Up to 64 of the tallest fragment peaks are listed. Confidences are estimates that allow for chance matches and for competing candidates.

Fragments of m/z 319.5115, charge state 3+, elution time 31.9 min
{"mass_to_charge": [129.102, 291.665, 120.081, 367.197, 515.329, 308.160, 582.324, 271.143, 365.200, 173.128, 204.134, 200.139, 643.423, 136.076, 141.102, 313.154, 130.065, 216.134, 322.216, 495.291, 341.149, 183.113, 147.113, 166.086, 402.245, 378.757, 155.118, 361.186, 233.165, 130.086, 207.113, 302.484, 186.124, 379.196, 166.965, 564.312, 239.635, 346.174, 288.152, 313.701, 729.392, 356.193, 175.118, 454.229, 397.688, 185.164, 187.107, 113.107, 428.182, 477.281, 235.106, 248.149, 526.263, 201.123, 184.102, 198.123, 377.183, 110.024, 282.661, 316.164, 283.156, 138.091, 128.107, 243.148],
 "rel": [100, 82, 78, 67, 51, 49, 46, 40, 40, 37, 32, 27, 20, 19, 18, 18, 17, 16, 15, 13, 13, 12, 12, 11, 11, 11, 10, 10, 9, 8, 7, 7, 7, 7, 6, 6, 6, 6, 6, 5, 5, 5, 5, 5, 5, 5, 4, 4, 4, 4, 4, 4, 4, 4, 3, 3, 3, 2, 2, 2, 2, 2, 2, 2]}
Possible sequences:
- NLFSKYGK	0.99
Modified residues: none | Elemental formula: C45H69N11O12 | Calculated mass: 955.5127 Da | Bonds covered: 6 of 7 | Neutral mass: 955.513 Da | Order taken from the database: N1-L2
Fragment annotation: imm(F) at 120.081, y1-H2O+ at 129.102, y1-NH3+ at 130.086, imm(Y) at 136.076, y1+ at 147.113, y3++ at 184.102, y2-H2O+ at 186.124, y2-NH3+ at 187.107, SK-H2O internal at 198.123, a2+ at 200.139, y2+ at 204.134, FS-CO internal at 207.113, SK internal at 216.134, FS internal at 235.106, y4-NH3++ at 239.635, y4++ at 248.149, y5-H2O++ at 282.661, y5-NH3++ at 283.156, y5++ at 291.665, y6-H2O++ at 356.193, SKY-H2O internal at 361.186, y6++ at 365.200, y3+ at 367.197, SKY internal at 379.196, y4-H2O+ at 477.281, y4+ at 495.291, FSKY internal at 526.263, y5-H2O+ at 564.312, y5+ at 582.324, y6+ at 729.392

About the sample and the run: The sample analysed here came from Homo sapiens. The enzyme used for digestion was trypsin. The technique used to fragment the peptides was HCD.